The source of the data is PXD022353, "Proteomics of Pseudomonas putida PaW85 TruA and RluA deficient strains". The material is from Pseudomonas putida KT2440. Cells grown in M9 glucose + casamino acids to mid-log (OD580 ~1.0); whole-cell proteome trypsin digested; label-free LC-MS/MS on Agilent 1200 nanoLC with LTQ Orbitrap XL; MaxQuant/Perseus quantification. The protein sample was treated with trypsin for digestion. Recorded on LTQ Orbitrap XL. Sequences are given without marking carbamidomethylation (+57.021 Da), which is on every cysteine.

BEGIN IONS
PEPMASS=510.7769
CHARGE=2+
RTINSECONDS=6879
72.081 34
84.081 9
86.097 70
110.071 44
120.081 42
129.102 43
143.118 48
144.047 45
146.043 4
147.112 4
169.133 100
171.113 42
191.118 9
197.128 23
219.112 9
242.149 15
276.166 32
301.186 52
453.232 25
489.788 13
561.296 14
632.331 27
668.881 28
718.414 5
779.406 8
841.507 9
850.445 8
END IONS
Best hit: GIAFAVADTR
ID confidence: 99%
Mods: none
Monoisotopic mass: 1019.5400 Da
Share of listed intensity explained: 47%
Backbone bonds with an ion: 5 of 9
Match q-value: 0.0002
Ion assignments: imm(V) 72.081, imm(L/I) 86.097, imm(F) 120.081, a2 143.118, b2 171.113, int(AF-CO) 191.118, int(AF) 219.112, b3 242.149, y2 276.166, y5 561.296, y6 632.331, y7 779.406, y8 850.445